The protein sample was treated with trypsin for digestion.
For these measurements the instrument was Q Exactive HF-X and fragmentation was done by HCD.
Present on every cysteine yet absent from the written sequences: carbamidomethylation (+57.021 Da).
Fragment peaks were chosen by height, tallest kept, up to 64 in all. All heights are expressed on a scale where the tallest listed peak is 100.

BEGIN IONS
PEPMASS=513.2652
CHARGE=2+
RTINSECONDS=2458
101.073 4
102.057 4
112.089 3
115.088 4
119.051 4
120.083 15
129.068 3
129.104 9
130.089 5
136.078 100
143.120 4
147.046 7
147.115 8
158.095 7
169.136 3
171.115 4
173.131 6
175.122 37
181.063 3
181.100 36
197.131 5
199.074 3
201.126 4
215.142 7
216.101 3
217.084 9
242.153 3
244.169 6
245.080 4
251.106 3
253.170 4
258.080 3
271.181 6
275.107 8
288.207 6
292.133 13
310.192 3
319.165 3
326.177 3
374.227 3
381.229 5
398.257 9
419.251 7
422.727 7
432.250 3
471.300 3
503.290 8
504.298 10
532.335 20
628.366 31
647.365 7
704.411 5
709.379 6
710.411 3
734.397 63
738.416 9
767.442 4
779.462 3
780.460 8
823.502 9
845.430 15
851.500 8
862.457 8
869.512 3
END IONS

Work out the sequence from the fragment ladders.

The precursor's neutral mass is 1024.516 Da, given m/z 513.2652 and charge 2+.

From the C-terminus, the y series, with water plus one proton (19.018) as its origin:
y1 175.122: +156.104 = R
y2 288.207: +113.085 = L/I
y3 419.251: +131.044 = M
y4 532.335: +113.084 = L/I
y5 647.365: +115.030 = D
y6 734.397: +87.032 = S
y7 862.457: +128.060 = Q
Difference between MH+ and the last y ion: 163.07 = Y

The matching peptide is YQSDLMIR; 1024.501 Da is its calculated mass. The masses do not tell L from I, so that choice is not read from the ladders.

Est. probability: 0.99
Fragment assignments:
- immonium Q, 101.073
- immonium R-NH3, 112.089
- immonium Y, 136.078
- y1-NH3, 158.095
- y1, 175.122
- int(QS), 216.101
- y2-NH3, 271.181
- b2-NH3, 275.107
- y2, 288.207
- b2, 292.133
- y3, 419.251
- y7-H2O++, 422.727
- y4, 532.335
- y5, 647.365
- y6, 734.397
- y7-NH3, 845.430
- y7, 862.457